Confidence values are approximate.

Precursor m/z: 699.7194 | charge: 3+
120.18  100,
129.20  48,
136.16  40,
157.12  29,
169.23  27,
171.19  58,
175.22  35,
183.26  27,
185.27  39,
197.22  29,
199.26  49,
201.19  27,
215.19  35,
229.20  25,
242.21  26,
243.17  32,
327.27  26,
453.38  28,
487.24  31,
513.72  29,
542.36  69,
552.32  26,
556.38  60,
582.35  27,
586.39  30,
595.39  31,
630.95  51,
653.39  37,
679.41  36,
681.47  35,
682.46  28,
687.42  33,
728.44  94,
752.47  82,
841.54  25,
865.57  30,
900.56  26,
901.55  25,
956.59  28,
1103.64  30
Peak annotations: [(728.44, "y6"), (841.54, "y7 +L"), (956.59, "y8 +D"), (1103.64, "y9 +F"), (552.32, "y9++"), (157.12, "b1 +[Carbamidomethyl]-V"), (556.38, "b5"), (653.39, "b6 +P"), (327.27, "b6++"), (752.47, "b7 +V"), (865.57, "b8 +I"), (129.20, "a1 or y1-H2O"), (120.18, "immonium F")]
Possible sequences: {"[Carbamidomethyl]-VKVGDPVIEFDLPLLEEK": "likely", "VK[Carbamidomethyl]VGDPVIEFDLPLLEEK": "long shot"}
The fragments leave the site open.

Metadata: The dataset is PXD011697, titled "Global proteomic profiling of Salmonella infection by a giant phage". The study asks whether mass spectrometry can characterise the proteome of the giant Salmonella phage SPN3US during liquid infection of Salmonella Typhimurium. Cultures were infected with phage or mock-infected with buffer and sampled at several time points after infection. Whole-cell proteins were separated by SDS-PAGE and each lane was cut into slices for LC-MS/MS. Sample details: organism: Salmonella enterica serovar Typhimurium; material: cells; medium: M9CA medium with glucose. The proteins underwent trypsin digestion. Mass spectrometer used: Orbitrap Fusion Lumos. Fragment m/z values are accurate only to about 0.5.